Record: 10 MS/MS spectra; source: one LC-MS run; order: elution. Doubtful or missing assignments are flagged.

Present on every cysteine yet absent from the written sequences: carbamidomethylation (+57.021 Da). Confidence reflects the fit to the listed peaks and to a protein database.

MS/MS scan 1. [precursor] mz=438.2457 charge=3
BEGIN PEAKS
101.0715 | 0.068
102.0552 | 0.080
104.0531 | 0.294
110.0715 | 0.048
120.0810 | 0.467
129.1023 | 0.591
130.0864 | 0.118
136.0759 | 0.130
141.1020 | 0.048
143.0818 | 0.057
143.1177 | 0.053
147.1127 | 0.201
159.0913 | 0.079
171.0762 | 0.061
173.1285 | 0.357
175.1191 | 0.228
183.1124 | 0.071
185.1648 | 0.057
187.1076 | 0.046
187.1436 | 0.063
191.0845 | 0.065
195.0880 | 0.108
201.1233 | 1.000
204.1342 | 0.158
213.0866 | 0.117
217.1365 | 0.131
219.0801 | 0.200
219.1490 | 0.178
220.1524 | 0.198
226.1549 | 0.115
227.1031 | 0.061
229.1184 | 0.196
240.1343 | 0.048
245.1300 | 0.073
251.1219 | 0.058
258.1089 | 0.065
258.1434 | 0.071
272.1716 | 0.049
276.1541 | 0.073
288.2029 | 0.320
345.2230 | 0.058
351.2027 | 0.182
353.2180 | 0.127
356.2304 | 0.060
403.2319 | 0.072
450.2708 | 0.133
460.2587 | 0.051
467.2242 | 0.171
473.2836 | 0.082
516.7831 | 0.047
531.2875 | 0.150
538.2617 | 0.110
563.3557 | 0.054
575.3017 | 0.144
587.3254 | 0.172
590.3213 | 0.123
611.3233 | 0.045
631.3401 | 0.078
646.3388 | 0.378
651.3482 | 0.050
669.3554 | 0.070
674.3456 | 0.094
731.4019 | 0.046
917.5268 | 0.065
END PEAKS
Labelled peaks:
147.1127: y1
204.1342: y2
351.2027: y3
450.2708: y4
563.3557: y5
226.1549: b2
129.1023: y1-18
130.0864: y1-17
187.1076: y2-17
575.3017: b11-17(2+)
120.0810: imm F
Possible sequences:
* PKPDPNTLVFGK (prob. 90%)
Residues the ladder does not order: P1-K2, P3-T7

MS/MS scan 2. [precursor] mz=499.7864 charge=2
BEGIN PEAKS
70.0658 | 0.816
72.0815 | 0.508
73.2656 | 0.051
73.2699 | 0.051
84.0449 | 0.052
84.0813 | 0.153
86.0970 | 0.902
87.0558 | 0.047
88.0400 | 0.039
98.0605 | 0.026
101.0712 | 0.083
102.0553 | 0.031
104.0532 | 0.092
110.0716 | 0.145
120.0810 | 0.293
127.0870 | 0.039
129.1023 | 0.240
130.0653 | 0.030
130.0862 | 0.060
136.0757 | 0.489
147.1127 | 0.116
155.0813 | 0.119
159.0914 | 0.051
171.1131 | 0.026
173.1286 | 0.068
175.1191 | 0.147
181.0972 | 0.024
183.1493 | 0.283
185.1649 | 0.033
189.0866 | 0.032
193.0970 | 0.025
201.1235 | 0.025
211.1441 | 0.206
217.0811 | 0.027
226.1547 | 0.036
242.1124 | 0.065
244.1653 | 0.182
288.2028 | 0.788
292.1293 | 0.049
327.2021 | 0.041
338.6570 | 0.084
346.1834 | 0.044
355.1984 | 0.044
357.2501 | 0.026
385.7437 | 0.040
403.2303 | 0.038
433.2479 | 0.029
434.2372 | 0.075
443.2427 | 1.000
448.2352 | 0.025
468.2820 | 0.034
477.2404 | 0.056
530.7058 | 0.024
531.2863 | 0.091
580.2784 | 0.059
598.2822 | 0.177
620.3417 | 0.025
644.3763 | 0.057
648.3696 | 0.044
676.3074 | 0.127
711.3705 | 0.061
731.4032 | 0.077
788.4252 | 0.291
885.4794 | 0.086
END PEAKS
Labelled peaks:
175.1191: y1
288.2028: y2
403.2303: y3
531.2863: y4
644.3763: y5
731.4032: y6
788.4252: y7
885.4794: y8
443.2427: y8(2+)
211.1441: b2
355.1984: b4
468.2820: b5
711.3705: b7
434.2372: y8-18(2+)
183.1493: a2
327.2021: a4
127.0870: PG-28 internal
155.0813: PG internal
173.1286: SL-28 internal
201.1235: SL internal
242.1124: PGS internal
598.2822: PGSLQD internal
70.0658: imm P
84.0449: imm Q-17
86.0970: imm L/I
88.0400: imm D
101.0712: imm Q
Possible sequences:
* LPGSLQDIR (prob. 75%)
* something else (prob. 25%)

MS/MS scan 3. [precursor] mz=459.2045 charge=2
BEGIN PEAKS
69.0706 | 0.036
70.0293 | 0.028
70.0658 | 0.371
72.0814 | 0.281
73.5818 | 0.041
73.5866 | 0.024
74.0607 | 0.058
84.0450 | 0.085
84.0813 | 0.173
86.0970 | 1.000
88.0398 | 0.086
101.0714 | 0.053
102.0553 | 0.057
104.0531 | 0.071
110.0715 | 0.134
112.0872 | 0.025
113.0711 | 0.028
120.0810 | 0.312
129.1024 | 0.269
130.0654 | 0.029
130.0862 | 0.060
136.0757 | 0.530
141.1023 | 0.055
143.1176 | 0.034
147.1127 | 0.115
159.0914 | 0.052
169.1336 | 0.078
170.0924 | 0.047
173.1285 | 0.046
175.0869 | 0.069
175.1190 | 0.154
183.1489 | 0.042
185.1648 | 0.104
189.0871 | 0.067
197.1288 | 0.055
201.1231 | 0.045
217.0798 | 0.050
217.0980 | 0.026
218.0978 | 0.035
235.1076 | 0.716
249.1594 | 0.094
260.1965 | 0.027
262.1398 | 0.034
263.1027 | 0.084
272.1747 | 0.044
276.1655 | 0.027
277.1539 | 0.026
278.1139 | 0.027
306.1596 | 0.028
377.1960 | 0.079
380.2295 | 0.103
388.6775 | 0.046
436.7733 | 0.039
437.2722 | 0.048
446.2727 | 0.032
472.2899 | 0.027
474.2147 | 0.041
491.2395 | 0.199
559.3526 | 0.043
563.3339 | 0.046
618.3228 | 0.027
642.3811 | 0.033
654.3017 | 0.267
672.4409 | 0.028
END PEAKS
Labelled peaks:
175.1190: y1
306.1596: y2
377.1960: y3
491.2395: y4
654.3017: y5
263.1027: b2
474.2147: y4-17
88.0398: a1
235.1076: a2
104.0531: imm M
112.0872: imm R-17
120.0810: imm F
136.0757: imm Y
Possible sequences:
* DFYNAMR selected as M+1 (prob. 98%)
Protein match: 2-hydroxyacyl-CoA lyase 2 (NEMVEDRAFT_v1g168076, A7S9N4)
Position in protein: 78-84
Residues the ladder does not order: D1-F2

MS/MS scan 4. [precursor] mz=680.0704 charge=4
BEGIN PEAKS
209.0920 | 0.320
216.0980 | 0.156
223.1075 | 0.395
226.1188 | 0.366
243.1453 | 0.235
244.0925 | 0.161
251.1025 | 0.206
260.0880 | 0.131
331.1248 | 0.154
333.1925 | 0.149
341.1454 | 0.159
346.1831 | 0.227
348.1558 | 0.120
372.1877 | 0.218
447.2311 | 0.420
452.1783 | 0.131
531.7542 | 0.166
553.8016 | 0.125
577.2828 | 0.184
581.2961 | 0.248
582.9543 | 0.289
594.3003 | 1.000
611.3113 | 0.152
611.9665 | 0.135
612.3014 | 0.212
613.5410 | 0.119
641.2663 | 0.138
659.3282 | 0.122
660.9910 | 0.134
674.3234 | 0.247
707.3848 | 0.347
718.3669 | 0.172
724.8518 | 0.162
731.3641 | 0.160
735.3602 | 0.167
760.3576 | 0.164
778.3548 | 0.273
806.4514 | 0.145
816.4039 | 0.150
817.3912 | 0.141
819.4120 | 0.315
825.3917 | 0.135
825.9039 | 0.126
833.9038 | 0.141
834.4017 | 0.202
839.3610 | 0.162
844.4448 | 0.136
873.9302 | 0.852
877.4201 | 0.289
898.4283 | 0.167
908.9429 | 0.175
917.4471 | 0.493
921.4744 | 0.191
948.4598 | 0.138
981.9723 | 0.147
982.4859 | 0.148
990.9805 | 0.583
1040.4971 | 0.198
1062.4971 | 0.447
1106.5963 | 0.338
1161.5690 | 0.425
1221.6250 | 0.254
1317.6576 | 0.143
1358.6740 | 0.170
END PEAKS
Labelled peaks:
346.1831: y3
447.2311: y4
594.3003: y5
707.3848: y6
806.4514: y7
921.4744: y8
1106.5963: y10
553.8016: y10(2+)
1221.6250: y11
611.3113: y11(2+)
1358.6740: y12
873.9302: y15(2+)
582.9543: y15(3+)
917.4471: y16(2+)
611.9665: y16(3+)
990.9805: y17(2+)
660.9910: y17(3+)
251.1025: b2
1062.4971: b19(2+)
735.3602: y13-17(2+)
816.4039: y14-18(2+)
908.9429: y16-17(2+)
981.9723: y17-18(2+)
223.1075: a2
216.0980: SQ internal
244.0925: QD internal
260.0880: DGS internal
331.1248: SQD internal
348.1558: SPY internal
641.2663: PYQHN(deam) internal
612.3014: y16(3+) 13C
Possible sequences:
* YSQDGSVFSPYQHN(deam)GKDVIFTGNR (prob. 99%)
Protein match: Uncharacterized protein (NEMVEDRAFT_v1g247592, A7SV43)
Position in protein: 1057-1080
Residues the ladder does not order: Y1-S2, Q3-V7, P10-Q12, G15-K16, G22-R24

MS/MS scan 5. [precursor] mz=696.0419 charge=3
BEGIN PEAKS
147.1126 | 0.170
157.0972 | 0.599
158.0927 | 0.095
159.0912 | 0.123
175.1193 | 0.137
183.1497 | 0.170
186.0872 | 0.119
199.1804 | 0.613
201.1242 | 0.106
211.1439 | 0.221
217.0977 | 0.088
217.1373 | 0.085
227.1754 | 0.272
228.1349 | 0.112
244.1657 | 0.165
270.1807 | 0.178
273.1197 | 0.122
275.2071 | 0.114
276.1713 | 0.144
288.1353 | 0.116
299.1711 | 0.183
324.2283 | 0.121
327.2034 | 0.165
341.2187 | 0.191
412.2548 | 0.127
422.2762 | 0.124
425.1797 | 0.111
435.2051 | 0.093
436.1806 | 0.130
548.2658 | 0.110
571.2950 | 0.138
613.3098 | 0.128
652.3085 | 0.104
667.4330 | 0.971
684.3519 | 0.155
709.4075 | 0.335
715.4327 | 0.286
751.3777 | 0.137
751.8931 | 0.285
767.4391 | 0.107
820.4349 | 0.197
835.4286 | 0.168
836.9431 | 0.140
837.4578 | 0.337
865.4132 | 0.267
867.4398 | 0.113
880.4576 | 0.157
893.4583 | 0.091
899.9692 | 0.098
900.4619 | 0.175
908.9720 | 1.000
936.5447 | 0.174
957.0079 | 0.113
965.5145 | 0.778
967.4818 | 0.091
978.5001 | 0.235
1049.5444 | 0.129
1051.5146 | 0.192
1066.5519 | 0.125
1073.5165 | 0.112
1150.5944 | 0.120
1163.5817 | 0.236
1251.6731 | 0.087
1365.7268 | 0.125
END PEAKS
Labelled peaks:
147.1126: y1
275.2071: y2
422.2762: y3
709.4075: y6
837.4578: y7
936.5447: y8
1251.6731: y11
1365.7268: y12
751.8931: y13(2+)
836.9431: y15(2+)
880.4576: y16(2+)
908.9720: y17(2+)
965.5145: y18(2+)
157.0972: b1
270.1807: b2
327.2034: b3
1051.5146: b10
1150.5944: b11
820.4349: y7-17
899.9692: y17-18(2+)
900.4619: y17-17(2+)
957.0079: y18-17(2+)
158.0927: QG-28 internal
186.0872: QG internal
228.1349: VQ internal
276.1713: FK internal
288.1353: GMV internal
435.2051: GMVF internal
Possible sequences:
* (carb)-ILGSGIHNSEVVQGMVFKK (prob. 85%)
* something else (prob. 15%)
Protein match: T-complex protein 1 subunit theta (NEMVEDRAFT_v1g244189, A7SBU6)
Position in protein: 206-224
Residues the ladder does not order: G5-I6, S9-E10, G14-V16

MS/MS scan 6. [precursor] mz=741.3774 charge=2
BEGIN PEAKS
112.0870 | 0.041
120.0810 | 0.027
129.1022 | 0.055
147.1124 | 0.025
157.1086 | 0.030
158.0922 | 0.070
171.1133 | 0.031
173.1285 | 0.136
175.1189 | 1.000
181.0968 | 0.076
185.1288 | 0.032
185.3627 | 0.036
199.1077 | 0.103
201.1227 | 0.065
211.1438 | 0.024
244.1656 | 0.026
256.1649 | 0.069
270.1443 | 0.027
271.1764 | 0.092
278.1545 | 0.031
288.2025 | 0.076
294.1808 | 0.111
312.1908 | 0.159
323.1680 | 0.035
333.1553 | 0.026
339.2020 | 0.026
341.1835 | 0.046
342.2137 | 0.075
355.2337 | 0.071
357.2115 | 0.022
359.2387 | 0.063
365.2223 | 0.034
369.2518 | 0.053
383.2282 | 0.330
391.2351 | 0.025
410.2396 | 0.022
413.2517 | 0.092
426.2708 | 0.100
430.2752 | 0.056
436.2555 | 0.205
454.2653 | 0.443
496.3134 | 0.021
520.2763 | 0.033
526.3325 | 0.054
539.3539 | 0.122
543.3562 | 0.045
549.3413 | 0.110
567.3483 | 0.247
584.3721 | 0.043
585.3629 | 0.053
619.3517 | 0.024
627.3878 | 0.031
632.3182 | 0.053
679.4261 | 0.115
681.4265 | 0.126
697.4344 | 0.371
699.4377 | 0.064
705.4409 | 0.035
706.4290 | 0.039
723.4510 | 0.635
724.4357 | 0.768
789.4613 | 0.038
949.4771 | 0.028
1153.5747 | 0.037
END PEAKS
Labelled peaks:
147.1124: y1
278.1545: y2
391.2351: y3
520.2763: y4
619.3517: y5
789.4613: y7
949.4771: y8
1153.5747: y10
201.1227: b2
129.1022: y1-18
632.3182: y11-18(2+)
173.1285: a2
120.0810: imm F
Possible sequences:
* SIQGFCGIVEIMK (prob. 85%)
* something else (prob. 15%)
Protein match: Vitellogenin (NEMVEDRAFT_v1g205229, A7S177)
Position in protein: 1029-1041
Residues the ladder does not order: S1-I2, G4-F5, G7-I8

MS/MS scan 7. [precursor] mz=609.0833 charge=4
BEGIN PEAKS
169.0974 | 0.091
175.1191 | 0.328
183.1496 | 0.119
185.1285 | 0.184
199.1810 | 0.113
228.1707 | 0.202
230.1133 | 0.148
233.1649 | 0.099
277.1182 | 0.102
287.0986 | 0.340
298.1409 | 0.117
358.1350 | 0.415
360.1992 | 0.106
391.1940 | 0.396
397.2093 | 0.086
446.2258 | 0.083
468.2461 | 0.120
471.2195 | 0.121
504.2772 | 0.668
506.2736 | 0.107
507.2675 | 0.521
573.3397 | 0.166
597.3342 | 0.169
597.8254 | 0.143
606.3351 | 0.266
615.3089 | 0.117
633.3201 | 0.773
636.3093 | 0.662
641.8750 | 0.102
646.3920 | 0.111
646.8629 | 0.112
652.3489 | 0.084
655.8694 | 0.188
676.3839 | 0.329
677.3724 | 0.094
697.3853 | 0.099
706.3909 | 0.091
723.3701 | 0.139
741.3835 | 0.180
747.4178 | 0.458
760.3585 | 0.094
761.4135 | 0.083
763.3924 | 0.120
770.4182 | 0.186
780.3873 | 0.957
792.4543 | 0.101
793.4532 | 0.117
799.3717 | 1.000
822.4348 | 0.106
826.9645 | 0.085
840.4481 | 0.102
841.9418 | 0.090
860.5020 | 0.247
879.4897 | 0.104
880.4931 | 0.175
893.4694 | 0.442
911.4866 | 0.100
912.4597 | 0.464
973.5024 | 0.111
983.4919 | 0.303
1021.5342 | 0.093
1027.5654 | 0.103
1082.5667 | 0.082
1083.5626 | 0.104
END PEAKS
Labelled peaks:
175.1191: y1
391.1940: y3
504.2772: y4
633.3201: y5
780.3873: y6
893.4694: y7
1021.5342: y8
228.1707: b2
606.3351: b11(2+)
655.8694: b12(2+)
706.3909: b13(2+)
770.4182: b14(2+)
826.9645: b15(2+)
615.3089: y5-18
597.3342: b11-18(2+)
597.8254: b11-17(2+)
646.8629: b12-18(2+)
697.3853: b13-18(2+)
761.4135: b14-18(2+)
Possible sequences:
* KVPDKLLDSNTVTQLFELSER selected as M+1 (prob. 99%)
Protein match: Proteasome subunit alpha type (NEMVEDRAFT_v1g238636, A7RIX7)
Position in protein: 55-75
Residues the ladder does not order: K1-V2, P3-T11, S19-E20

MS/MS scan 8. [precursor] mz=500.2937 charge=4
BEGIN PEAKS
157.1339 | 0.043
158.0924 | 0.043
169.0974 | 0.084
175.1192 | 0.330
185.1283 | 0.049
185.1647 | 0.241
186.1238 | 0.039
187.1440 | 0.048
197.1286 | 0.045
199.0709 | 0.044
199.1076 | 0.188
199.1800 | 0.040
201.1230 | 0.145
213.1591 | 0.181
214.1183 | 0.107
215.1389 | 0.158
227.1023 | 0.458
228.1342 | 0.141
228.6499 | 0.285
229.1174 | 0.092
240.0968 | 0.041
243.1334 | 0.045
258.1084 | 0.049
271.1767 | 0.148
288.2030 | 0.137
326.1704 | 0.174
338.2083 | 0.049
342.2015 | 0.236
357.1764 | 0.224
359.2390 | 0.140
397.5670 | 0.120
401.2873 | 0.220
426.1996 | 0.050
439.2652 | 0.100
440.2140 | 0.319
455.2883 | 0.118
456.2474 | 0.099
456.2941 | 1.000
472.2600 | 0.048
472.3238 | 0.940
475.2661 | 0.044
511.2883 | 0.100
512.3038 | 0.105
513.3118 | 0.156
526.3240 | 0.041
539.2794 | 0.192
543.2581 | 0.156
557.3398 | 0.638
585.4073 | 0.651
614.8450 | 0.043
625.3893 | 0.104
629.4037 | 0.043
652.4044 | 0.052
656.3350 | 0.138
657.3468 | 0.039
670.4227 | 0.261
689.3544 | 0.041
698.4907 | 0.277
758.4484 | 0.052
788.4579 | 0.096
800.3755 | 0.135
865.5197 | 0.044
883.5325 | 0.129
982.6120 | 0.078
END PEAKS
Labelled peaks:
175.1192: y1
288.2030: y2
359.2390: y3
456.2941: y4
228.6499: y4(2+)
557.3398: y5
670.4227: y6
883.5325: y8
982.6120: y9
213.1591: b2
342.2015: b3
455.2883: b4
625.3893: b6
788.4579: b7
158.0924: y1-17
271.1767: y2-17
439.2652: y4-17
652.4044: y6-18
865.5197: y8-18
185.1647: a2
157.1339: AL-28 internal
169.0974: PA internal
185.1283: AL internal
186.1238: VN-28 internal
187.1440: LT-28 internal
197.1286: LT-18 internal
199.1076: TP internal
201.1230: VE-28 internal
214.1183: VN internal
215.1389: LT internal
227.1023: PE internal
229.1174: VE internal
243.1334: EL internal
326.1704: PEV internal
440.2140: PEVN internal
539.2794: PEVNV internal
Possible sequences:
* LVELLGYPEVNVLTPALR selected as M+2 (prob. 99%)
Protein match: Importin subunit alpha (NEMVEDRAFT_v1g195115, A7T055)
Position in protein: 288-305
Residues the ladder does not order: L1-V2, L5-G6, P8-E9, N11-V12

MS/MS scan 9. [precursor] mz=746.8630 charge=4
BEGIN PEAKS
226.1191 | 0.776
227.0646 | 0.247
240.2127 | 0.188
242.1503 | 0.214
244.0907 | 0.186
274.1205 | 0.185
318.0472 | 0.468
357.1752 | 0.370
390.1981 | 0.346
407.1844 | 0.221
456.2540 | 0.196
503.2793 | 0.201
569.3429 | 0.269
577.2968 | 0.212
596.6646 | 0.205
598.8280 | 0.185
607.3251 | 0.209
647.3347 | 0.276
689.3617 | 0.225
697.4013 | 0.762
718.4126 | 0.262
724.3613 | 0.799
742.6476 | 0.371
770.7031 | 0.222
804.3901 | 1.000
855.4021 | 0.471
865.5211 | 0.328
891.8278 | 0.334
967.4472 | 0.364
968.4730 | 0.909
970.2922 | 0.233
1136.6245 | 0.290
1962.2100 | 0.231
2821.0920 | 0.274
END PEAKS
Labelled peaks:
390.1981: y3
503.2793: y4
689.3617: y5
804.3901: y6
967.4472: y7
456.2540: b4
569.3429: b5
697.4013: b6
598.8280: b10-17(2+)
357.1752: IQD internal
Possible sequences:
* LRDALQLQQFIQDAEDMYDWLNEK selected as M+2 (prob. 85%)
* something else (prob. 15%)
Protein match: Spectrin beta chain (NEMVEDRAFT_v1g165235, A7S1C0)
Position in protein: 1251-1274
Residues the ladder does not order: L1-A4, L7-M17, N22-K24

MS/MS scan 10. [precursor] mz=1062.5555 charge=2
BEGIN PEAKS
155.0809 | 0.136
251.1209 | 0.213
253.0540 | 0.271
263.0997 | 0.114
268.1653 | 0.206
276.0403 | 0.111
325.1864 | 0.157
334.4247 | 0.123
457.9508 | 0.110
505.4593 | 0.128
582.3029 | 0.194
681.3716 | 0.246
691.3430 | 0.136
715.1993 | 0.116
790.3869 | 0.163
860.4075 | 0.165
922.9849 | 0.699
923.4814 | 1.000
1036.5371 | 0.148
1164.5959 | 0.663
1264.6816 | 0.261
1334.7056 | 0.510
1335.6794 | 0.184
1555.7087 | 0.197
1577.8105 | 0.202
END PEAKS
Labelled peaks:
691.3430: y6
1036.5371: y9
1164.5959: y11
1334.7056: y13
1577.8105: y15
922.9849: y18(2+)
860.4075: b8
251.1209: a2
155.0809: PG internal
268.1653: PGL internal
325.1864: PGLG internal
582.3029: PGLGWA internal
923.4814: y18(2+) 13C
Possible sequences:
* MFPGLGWAVGAFVVACALEK selected as M+1 (prob. 90%)
Protein match: NADH dehydrogenase [ubiquinone] 1 beta subcomplex subunit 3 (NEMVEDRAFT_v1g165533, A7S298)
Position in protein: 36-55
Residues the ladder does not order: M1-F2, P3-L5, G6-W7, G10-A11, F12-V14, A15-K20

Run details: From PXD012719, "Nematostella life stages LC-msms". Species of origin: Nematostella vectensis. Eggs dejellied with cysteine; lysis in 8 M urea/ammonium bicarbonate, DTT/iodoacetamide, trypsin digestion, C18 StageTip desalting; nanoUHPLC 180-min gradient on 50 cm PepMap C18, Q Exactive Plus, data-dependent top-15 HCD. For digestion, trypsin was used. Fragmentation mode: HCD.